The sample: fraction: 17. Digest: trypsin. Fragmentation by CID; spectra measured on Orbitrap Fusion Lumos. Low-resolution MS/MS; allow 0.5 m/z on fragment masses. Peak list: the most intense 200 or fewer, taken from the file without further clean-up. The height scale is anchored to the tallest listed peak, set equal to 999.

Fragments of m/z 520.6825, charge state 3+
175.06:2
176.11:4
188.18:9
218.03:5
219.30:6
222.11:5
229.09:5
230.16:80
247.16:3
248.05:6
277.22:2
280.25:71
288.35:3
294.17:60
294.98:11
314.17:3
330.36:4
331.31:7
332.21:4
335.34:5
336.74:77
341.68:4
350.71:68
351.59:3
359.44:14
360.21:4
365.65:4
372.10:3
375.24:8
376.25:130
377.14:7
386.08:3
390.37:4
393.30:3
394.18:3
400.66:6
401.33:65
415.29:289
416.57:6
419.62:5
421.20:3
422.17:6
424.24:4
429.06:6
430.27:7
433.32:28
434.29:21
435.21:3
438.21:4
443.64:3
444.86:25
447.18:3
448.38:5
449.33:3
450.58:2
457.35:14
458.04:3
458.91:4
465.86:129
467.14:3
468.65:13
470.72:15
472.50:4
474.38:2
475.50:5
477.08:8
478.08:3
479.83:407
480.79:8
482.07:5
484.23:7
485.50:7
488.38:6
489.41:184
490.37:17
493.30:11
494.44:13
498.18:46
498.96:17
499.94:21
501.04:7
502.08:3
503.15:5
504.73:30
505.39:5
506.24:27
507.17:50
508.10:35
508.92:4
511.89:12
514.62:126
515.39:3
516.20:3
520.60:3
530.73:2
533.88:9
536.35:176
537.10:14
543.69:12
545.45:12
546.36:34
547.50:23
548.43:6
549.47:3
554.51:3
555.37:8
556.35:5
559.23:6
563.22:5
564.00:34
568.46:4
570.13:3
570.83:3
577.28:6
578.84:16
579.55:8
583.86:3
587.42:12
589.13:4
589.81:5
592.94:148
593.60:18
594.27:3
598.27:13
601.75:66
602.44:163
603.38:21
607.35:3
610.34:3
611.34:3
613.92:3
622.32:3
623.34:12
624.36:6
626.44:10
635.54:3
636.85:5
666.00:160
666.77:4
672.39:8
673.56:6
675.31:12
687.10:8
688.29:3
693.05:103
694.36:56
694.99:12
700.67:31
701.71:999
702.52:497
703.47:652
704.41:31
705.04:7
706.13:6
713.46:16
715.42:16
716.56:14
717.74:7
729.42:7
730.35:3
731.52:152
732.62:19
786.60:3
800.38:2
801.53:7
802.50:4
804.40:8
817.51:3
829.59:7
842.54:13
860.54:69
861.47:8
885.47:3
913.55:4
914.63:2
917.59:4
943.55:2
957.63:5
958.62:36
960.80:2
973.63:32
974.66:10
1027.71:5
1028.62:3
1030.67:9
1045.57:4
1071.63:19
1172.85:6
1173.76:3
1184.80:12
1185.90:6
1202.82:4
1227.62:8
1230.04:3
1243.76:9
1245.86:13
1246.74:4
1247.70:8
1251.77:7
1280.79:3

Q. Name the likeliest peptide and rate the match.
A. {"[TMT6plex]-K[TMT6plex]IEEILK[TMT6plex]": "secure, 99%"}

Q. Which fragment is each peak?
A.
b4++	479.83
b3++	415.29
y2	489.41
b5++	536.35
y3	602.44
y4	731.52
b6++	592.94
y1	376.25
precursor-H2O+++	514.62
y5	860.54
b2++	350.71
b1++	294.17
b4	958.62
y6	973.63
b2	700.67
y3 13C	603.38
y4 13C	732.62
y2 13C	490.37
y6 13C	974.66
y5 13C	861.47
y1 13C	377.14

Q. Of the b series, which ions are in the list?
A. b1, b2, b3, b4, b5 and b6.

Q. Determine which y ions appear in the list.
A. y1, y2, y3, y4, y5 and y6.

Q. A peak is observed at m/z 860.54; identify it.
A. Ion: y5. m/z: 860.54. Corresponds to the last 5 residues (EEILK), charge 1+.

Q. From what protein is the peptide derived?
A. Protein TASOR (TASOR, Q9UK61), residues 1031 to 1037.